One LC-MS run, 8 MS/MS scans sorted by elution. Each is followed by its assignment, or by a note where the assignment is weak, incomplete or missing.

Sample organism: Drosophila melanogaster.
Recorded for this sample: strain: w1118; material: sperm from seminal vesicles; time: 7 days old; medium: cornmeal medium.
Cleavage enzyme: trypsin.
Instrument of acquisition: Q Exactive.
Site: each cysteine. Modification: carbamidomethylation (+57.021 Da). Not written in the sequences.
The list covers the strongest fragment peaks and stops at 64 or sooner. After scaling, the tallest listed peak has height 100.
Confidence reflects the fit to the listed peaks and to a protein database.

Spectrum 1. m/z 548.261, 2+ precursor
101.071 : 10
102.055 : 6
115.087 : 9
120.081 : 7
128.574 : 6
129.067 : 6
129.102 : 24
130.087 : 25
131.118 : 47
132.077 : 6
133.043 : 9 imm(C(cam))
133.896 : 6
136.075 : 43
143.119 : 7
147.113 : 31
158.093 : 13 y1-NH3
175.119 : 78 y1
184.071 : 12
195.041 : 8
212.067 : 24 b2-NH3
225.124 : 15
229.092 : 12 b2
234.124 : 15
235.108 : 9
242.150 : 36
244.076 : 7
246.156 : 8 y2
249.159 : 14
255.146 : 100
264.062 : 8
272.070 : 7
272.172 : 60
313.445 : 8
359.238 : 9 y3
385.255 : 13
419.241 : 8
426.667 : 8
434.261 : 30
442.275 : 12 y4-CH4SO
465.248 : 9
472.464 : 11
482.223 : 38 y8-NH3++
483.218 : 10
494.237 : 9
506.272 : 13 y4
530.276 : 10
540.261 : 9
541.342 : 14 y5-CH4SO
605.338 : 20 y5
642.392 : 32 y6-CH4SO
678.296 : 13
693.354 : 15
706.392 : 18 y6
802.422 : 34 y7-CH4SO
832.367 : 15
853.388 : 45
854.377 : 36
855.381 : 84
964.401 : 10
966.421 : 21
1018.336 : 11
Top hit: NNCTVM[Oxidation]LAR selected as M+1
Estimated confidence: very strong, 99%

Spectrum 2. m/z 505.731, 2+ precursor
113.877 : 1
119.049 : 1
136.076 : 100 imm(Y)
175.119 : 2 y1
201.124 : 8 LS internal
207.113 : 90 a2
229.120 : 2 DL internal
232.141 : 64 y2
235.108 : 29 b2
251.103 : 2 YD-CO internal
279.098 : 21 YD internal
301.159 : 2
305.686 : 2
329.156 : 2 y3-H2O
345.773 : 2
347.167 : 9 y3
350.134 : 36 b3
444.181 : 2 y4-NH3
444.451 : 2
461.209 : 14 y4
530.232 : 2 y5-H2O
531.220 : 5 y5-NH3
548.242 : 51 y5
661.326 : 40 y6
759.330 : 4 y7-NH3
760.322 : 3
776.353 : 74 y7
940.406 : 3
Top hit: AYDLSNN[Deamidated]GR
Estimated confidence: very strong, 99%

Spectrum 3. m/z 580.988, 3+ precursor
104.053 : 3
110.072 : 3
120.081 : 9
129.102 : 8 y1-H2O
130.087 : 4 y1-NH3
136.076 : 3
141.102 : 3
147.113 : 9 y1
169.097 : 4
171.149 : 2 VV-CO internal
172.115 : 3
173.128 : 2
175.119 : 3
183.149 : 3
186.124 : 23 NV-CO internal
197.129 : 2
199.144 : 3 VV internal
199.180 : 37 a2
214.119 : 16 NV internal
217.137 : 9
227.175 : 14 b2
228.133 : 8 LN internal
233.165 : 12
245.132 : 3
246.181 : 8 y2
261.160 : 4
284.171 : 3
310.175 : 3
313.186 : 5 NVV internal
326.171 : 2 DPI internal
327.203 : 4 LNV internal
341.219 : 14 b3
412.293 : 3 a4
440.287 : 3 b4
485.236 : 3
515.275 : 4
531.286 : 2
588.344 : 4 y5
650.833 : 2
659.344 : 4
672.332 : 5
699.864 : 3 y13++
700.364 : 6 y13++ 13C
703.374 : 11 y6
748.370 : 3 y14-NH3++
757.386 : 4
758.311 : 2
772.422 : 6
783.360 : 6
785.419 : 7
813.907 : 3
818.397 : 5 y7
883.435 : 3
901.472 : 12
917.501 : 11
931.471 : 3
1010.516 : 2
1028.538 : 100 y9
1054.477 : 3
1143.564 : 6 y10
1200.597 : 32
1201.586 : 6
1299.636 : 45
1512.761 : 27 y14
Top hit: ILNVVGDPIDDRGEVK selected as M+2
Estimated confidence: very strong, 99%

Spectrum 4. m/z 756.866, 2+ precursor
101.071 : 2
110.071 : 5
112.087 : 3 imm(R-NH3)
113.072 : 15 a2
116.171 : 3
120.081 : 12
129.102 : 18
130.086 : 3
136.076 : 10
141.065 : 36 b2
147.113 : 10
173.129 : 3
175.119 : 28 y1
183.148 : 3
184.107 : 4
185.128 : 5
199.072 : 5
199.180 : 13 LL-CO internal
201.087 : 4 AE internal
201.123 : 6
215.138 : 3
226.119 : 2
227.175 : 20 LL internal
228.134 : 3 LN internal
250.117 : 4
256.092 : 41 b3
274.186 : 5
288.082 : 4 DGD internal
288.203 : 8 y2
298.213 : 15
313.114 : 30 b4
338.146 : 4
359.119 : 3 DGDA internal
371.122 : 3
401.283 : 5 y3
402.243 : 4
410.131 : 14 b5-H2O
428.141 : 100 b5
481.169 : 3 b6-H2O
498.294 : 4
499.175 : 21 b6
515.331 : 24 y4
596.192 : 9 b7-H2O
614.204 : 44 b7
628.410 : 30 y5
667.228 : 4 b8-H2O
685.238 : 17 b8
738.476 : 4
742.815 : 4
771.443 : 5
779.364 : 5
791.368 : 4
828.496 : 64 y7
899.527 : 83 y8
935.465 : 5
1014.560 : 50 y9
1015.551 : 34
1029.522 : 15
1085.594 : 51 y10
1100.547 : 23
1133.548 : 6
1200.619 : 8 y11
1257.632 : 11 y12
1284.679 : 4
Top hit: [Delta:H(2)C(2)]-GGDGDADAAELNLLR
Estimated confidence: strong, 90%

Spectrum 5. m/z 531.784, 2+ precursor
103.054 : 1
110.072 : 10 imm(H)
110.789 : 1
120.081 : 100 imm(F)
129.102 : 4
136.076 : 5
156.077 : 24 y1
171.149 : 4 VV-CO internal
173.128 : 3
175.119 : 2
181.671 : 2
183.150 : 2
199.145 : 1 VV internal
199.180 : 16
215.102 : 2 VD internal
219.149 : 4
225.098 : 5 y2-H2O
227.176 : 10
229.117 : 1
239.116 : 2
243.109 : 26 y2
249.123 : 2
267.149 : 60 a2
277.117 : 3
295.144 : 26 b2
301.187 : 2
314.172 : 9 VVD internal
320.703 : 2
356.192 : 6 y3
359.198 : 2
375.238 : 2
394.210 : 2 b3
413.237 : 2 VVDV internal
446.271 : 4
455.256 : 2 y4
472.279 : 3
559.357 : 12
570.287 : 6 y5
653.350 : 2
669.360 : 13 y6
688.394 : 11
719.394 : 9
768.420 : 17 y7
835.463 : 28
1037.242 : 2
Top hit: FFVVDVLSH
Estimated confidence: very strong, 99%

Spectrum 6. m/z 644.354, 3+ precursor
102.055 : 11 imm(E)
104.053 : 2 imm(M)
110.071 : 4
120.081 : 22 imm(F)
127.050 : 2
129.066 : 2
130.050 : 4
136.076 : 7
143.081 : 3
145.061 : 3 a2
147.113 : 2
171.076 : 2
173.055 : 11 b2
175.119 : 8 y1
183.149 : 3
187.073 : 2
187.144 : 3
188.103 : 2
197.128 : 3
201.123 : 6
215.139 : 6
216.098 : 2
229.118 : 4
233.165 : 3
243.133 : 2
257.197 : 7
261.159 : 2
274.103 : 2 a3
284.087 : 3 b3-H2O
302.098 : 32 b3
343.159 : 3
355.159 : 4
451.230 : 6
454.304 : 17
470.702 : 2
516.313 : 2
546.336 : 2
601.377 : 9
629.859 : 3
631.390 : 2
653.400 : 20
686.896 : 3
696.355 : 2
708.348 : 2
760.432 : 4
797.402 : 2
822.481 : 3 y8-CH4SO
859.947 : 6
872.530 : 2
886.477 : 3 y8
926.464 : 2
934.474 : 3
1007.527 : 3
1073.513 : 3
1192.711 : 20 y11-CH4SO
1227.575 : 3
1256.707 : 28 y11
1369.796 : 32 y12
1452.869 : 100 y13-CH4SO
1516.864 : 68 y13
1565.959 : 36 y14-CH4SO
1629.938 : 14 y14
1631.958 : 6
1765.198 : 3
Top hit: N[Deamidated]GEIFITLRPLSPLGM[Oxidation]R
Estimated confidence: very weak, 35%
Alternatives: anything else (moderate, 65%)

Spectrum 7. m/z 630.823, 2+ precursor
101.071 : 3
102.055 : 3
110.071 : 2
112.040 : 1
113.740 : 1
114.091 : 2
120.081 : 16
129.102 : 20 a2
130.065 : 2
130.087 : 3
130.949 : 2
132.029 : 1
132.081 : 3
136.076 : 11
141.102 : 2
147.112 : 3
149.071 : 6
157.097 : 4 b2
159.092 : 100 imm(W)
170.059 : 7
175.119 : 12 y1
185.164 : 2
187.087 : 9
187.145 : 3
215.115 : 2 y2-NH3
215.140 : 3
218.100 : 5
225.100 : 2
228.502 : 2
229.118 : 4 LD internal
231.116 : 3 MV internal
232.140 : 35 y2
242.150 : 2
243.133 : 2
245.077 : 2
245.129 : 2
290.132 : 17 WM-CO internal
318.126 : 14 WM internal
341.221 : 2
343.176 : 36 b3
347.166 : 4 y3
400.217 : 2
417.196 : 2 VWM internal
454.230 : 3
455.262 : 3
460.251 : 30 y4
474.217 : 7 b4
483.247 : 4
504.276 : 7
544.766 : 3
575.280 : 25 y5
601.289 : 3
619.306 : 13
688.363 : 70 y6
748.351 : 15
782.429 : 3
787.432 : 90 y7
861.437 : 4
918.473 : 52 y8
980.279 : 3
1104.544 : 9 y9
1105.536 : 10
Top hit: GVWMVLDLN[Deamidated]GR
Estimated confidence: very strong, 99%

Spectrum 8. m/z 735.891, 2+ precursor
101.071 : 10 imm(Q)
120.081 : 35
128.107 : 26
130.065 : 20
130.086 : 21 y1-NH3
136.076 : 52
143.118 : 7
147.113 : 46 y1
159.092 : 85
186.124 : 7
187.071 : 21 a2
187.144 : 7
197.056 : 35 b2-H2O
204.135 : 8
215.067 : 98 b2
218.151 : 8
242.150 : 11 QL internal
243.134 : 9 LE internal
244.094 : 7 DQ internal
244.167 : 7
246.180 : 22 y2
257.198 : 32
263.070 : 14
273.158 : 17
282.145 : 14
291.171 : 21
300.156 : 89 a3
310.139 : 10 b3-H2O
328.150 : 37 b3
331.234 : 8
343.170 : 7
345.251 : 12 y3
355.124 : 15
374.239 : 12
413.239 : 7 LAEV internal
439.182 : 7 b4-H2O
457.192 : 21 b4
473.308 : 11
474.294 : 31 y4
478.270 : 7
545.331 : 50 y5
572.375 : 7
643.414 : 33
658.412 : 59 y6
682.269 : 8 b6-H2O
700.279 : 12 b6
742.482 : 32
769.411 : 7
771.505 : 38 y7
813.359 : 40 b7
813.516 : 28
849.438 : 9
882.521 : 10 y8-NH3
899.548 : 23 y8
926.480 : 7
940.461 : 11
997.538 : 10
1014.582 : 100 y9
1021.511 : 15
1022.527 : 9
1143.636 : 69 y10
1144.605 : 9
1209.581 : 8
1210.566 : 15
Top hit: [Acetyl]-DGLEDQLLAEVVK
Estimated confidence: moderate, 80%
Alternatives: anything else (very weak, 20%)